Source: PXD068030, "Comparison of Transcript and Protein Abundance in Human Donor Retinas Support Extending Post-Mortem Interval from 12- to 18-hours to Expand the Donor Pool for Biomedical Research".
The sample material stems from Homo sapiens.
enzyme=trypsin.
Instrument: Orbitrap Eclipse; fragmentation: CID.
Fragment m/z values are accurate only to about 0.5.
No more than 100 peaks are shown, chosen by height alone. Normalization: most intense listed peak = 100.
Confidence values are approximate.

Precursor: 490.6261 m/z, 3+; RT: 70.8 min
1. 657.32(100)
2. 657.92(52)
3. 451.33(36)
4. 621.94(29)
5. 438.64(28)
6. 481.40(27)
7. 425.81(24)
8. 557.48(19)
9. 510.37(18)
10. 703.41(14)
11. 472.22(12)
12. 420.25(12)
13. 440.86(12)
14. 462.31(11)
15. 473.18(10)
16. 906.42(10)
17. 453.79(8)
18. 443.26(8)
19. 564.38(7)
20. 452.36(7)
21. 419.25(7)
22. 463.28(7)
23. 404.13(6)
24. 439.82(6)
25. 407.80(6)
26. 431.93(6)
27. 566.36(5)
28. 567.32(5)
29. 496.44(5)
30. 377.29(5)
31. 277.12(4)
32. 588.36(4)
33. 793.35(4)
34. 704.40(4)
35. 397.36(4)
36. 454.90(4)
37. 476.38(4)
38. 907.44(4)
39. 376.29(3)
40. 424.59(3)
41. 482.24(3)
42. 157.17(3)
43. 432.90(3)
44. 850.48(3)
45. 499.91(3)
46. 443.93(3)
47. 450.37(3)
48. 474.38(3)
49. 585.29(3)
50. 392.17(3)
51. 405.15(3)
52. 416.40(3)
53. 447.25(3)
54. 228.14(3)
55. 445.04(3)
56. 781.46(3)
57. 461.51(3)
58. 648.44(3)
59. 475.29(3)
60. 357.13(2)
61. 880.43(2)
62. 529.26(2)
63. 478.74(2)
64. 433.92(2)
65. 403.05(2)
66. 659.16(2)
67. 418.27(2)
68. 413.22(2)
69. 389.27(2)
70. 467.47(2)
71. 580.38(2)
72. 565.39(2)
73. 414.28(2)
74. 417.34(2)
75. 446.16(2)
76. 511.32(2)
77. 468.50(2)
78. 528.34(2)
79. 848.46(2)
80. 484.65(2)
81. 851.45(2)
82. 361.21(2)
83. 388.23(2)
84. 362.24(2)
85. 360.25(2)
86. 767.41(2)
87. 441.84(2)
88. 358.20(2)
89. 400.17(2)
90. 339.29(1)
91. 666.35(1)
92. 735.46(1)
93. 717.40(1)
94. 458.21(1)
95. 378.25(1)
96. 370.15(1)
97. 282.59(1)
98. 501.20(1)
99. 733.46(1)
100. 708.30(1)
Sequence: GVAEDIAHILK[TMTpro]
Reliability: firm
Modifications: a TMTpro tag on K11 | Elemental formula: C60[13C]7H113N15[15N]2O19 | Monoisotopic mass: 1468.8574 Da | Intensity explained: 46% | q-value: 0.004 | Source protein: Retinol-binding protein 3 (RBP3, P10745) | Position in protein: 237-247 | Species: Homo sapiens
Peak annotations:
b2: 157.17
b3: 228.14
b4: 357.13
y9 3+: 438.64
y5 2+: 443.26
y1: 451.33
y1 13C: 452.36
b9 2+: 453.79
b5: 472.22
y6 2+: 499.91
b10 2+: 510.37
y7 2+: 557.48
y2: 564.38
y2 13C: 565.39
b6: 585.29
y8 2+: 621.94
y9 2+: 657.32
b8: 793.35
b9: 906.42
b9 13C: 907.44